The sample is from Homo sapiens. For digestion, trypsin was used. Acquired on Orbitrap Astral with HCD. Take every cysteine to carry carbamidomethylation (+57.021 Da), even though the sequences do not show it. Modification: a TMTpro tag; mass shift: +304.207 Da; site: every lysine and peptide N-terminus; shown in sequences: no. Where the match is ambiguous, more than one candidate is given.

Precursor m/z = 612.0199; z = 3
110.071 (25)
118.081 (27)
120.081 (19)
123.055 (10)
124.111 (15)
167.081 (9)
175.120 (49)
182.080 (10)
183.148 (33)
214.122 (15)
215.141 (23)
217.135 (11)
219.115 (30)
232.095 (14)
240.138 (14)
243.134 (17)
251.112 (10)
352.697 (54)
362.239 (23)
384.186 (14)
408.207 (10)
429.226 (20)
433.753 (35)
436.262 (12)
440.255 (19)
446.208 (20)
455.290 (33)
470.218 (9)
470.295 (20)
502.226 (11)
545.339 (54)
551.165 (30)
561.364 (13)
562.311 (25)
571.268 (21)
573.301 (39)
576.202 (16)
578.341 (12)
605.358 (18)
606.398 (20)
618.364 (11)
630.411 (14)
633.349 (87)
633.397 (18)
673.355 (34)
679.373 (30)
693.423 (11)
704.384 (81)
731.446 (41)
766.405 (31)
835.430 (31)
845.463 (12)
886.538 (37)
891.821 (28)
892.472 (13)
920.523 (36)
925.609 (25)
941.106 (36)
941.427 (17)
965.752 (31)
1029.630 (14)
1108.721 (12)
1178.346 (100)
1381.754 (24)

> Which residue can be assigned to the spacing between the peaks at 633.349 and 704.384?
The gap amounts to 71.035; the matching residue is alanine (A) at residue mass 71.037.

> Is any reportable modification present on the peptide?
No, there is none to report.

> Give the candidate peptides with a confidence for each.
AEGAAMLELVGSILR (very strong)

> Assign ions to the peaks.
175.120,y1+
545.339,y5+
562.311,b3+
605.358,a4+
633.349,b4+
704.384,b5+
835.430,b6+
886.538,y8+

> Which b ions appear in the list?
b3, b4, b5 and b6.